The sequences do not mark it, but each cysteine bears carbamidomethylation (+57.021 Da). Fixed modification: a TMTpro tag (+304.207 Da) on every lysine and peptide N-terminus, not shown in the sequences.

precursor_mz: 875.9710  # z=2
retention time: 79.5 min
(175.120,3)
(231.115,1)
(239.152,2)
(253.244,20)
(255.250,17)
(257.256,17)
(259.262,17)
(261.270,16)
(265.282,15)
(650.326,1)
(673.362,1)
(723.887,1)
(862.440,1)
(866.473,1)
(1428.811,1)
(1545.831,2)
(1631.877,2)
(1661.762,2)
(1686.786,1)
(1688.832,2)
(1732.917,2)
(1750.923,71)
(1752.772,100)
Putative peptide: AGQLTDNTEATLGR, 60%
Measured neutral mass: 1749.927 Da
Ion assignments:
m/z 175.120: y1 +R
m/z 1750.923: p

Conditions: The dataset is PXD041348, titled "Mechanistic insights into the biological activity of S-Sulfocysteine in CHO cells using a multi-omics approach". Derived from Cricetulus griseus. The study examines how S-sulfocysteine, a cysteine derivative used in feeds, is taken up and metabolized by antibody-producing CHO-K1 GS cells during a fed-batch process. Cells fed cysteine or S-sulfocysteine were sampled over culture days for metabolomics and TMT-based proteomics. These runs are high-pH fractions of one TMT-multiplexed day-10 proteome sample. Sample conditions: run type: fraction series; strain: CHO-K1 GS; material: cells; extract: tryptic peptides, high pH reversed-phase fraction; fraction: fraction 2. Digestion: trypsin. The spectra were recorded on timsTOF Pro.